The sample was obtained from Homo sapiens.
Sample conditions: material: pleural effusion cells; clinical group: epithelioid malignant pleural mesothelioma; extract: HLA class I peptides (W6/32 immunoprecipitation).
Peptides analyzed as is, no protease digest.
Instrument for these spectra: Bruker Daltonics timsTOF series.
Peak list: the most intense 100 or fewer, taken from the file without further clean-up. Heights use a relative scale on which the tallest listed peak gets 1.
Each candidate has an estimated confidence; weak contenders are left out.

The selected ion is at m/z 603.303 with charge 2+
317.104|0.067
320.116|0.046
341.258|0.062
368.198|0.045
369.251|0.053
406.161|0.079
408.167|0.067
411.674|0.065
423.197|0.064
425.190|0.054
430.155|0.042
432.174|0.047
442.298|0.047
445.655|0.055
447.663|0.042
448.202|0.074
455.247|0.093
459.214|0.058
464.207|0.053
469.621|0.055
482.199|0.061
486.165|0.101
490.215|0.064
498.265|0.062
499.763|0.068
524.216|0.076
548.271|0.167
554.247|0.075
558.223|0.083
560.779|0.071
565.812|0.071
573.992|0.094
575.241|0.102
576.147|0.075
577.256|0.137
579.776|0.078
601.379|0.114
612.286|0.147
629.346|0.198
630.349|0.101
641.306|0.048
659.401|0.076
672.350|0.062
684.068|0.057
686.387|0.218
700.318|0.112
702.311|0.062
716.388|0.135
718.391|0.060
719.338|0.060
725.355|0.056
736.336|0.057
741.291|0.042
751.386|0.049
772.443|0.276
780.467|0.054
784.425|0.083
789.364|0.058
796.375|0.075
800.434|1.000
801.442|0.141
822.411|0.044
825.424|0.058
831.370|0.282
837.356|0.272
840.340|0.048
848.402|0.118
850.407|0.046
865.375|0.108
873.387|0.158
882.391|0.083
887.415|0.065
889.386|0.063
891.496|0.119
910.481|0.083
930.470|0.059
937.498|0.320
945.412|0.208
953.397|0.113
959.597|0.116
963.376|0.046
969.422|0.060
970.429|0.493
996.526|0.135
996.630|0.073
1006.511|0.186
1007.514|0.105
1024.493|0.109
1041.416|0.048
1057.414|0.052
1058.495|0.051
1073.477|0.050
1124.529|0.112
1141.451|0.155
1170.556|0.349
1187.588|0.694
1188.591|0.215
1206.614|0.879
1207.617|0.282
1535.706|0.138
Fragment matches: 341.26 is a3, 369.25 is b3, 406.16 is y3, 577.26 is y5, 601.38 is a5, 629.35 is b5, 630.35 is b5 isotope, 686.39 is b6, 772.44 is a7, 800.43 is b7, 801.44 is b7 isotope, 837.36 is y7, 937.50 is b8, 996.53 is a9, 1006.51 is b9-H2O, 1007.51 is b9-H2O isotope, 1024.49 is b9
What it could be:
  RLVPYGNHSY (confidence 99%)
Calculated mass: 1204.5989 Da
Intensity explained: 28%
Cleavages seen: 6 of 9
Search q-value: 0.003
Stretches of unproven order: R1-V3, P4-Y5